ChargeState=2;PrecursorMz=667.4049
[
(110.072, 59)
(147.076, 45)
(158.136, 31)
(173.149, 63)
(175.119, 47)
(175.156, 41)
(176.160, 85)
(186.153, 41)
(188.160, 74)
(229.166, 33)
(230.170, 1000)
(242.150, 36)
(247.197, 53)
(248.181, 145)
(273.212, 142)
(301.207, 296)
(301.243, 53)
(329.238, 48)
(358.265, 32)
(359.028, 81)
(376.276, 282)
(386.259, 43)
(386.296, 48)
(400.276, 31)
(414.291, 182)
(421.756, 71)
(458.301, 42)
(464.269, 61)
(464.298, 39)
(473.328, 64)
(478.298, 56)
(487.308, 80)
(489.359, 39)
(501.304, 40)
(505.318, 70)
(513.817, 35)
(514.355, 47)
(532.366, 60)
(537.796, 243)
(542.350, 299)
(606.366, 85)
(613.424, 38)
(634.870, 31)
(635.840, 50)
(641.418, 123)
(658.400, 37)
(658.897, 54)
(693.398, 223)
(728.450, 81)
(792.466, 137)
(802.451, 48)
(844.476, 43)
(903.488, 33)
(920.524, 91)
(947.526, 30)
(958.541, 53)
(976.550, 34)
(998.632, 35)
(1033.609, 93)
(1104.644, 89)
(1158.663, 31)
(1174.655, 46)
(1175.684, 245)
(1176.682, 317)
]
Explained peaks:
| m/z | ion |
|---|---|
| 376.276 | y1 +K[TMT6plex] |
| 505.318 | y2 +E |
| 606.366 | y3 +T |
| 693.398 | y4 +S |
| 792.466 | y5 +V |
| 920.524 | y6 +Q |
| 1033.609 | y7 +L |
| 301.207 | b1 +[TMT6plex]-A |
| 414.291 | b2 +L |
| 542.350 | b3 +Q |
| 641.418 | b4 +V |
| 728.450 | b5 +S |
| 958.541 | b7 +TE |
| 358.265 | y1-H2O |
| 487.308 | y2-H2O |
| 273.212 | a1 |
| 386.296 | a2 |
| 514.355 | a3 |
| 613.424 | a4 |
| 658.400 | p-H2O^2 |
| 658.897 | p-NH3^2 |
| 230.170 | whole tag |
First choice: [TMT6plex]-ALQVSTEK[TMT6plex] (99%)
Mods: a TMT 6/10/11-plex tag on the N-terminus and a TMT 6/10/11-plex tag on K8 | Calculated mass: 1332.8019 Da | Error: -5.0 ppm | Intensity explained: 56% | Bond coverage: 7 of 7 | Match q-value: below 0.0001 | Residues the ladder does not order: none

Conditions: The sample was obtained from Equus caballus. Experimental condition: strain: Warmblood; material: gluteus medius muscle; mixed groups: myofibrillar myopathy and control horses in one TMT10 set; extract: RIPA buffer protein extract, tryptic peptides. Digestion of the proteins employed trypsin. Note that the instrument was Q Exactive HF.